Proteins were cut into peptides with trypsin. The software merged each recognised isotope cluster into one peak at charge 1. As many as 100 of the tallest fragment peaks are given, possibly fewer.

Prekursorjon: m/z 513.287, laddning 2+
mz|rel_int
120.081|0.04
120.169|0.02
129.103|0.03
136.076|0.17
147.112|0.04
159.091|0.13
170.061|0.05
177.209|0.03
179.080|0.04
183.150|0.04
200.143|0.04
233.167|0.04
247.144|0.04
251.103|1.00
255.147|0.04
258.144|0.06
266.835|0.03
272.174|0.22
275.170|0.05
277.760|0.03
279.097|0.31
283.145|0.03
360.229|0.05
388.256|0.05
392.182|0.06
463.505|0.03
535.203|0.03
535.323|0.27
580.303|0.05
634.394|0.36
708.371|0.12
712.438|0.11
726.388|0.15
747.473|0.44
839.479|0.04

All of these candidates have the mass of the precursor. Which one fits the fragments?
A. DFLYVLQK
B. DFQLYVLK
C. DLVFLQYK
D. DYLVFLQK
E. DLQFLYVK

DYLVFLQK, option D.

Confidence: very high, 99%
Fragment assignments: imm F (120.081); y1-H2O (129.103); imm Y (136.076); y1 (147.112); internal VF (247.144); a2 (251.103); y2-NH3 (258.144); y2 (275.170); b2 (279.097); internal LVF (360.229); y3 (388.256); b3 (392.182); y4 (535.323); y5 (634.394); y6 (747.473)